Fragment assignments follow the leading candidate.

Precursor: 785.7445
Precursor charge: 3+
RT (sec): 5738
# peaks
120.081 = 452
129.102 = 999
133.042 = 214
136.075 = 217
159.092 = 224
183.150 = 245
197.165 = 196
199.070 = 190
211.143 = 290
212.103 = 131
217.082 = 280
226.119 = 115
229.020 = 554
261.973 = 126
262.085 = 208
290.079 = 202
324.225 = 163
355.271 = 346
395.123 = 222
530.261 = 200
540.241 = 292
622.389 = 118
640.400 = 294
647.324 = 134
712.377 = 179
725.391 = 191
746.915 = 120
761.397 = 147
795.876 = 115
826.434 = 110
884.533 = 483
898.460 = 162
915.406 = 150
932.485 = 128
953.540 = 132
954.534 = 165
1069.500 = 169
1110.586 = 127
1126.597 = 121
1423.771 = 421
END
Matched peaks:
y3 395.123
y8 932.485
b3 355.271
b6 640.400
b8 884.533
b13 1423.771
b13++ 712.377
y2-H2O 217.082
b6-H2O 622.389
int(PSTPF) 530.261
int(PQEGQ) 540.241
imm(F) 120.081
imm(C(cam)) 133.042
What it could be:
1. KIIPSTPFPQEGQPLILTC[Carbamidomethyl]ES, 90%
Molecular formula: C106H171N25O33S
Source protein: Cell adhesion molecule 2 (CADM2, Q8N3J6)
Location: 230-250
Precursor neutral mass: 2354.212 Da

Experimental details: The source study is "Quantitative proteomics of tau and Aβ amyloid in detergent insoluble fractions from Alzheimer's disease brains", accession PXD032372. Sample from Homo sapiens. Recorded for this sample: material: frontal cortex; clinical group: Alzheimer's disease. Digest: Lys-N. Acquisition: HCD on Orbitrap Eclipse.